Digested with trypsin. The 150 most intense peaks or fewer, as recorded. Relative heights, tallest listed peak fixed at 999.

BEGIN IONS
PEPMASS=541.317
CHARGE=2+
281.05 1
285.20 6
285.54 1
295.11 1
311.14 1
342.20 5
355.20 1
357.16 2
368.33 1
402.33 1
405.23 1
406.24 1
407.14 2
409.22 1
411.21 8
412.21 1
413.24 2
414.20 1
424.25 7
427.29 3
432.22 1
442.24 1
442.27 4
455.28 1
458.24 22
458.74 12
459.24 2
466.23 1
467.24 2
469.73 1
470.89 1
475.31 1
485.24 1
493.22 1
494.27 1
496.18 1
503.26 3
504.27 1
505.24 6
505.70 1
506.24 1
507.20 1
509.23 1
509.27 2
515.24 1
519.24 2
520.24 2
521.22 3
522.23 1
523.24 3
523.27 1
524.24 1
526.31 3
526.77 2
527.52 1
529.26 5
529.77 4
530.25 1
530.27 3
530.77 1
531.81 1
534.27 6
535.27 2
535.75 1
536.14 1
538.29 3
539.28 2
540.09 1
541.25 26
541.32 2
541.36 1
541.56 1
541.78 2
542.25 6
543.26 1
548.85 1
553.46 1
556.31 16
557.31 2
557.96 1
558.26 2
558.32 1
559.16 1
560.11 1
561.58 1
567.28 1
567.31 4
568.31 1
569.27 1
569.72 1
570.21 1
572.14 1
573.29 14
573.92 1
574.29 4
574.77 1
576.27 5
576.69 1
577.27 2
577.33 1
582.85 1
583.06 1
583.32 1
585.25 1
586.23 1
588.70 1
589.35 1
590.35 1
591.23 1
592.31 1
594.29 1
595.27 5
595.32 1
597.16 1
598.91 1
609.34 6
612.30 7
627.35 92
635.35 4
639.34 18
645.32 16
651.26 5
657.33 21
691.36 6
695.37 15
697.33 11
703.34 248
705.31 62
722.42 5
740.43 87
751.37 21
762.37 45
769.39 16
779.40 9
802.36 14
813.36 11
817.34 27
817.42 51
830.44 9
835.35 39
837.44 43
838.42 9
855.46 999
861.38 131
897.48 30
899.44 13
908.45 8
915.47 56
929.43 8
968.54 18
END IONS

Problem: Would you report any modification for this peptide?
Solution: No reportable modification.

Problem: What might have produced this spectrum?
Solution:
1. LIDIANPTPK [secure]

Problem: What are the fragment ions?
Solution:
  442.27 y4
  556.31 y5
  627.35 y6
  740.43 y7
  855.46 y8
  968.54 y9
  342.20 b3
  455.28 b4
  424.25 y4-H2O
  609.34 y6-H2O
  722.42 y7-H2O
  837.44 y8-H2O
  427.29 a4
  541.32 prec++
  413.24 internal IDIA
  414.20 internal DIAN
  557.31 y5 iso1
  558.32 y5 iso2